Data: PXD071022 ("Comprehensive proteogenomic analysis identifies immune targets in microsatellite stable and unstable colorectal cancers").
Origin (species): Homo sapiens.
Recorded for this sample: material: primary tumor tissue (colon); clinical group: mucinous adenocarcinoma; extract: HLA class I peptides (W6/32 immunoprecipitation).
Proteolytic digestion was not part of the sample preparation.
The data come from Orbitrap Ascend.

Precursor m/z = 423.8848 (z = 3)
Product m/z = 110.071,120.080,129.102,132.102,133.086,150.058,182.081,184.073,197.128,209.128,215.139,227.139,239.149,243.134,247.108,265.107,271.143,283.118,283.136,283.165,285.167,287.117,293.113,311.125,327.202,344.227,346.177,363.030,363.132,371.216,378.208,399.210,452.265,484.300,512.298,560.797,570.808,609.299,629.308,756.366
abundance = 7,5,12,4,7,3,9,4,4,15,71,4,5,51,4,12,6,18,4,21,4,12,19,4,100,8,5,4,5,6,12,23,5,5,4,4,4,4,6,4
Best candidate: RQNIEDKVHM, probability 90%
Modifications: none
Formula: C52H88N18O17S
Calculated mass: 1268.6296 Da
Precursor error: +2.4 ppm
Cleavages seen: 7 of 9
Organism: Homo sapiens
Stretches of unproven order: R1-Q2, K7-V8
Fragment annotation:
- 110.071: immonium H
- 150.058: y1
- 285.167: b2
- 287.117: y2
- 371.216: a3
- 399.210: b3
- 484.300: a4
- 512.298: b4
- 560.797: b9^2
- 629.308: y5
- 756.366: b6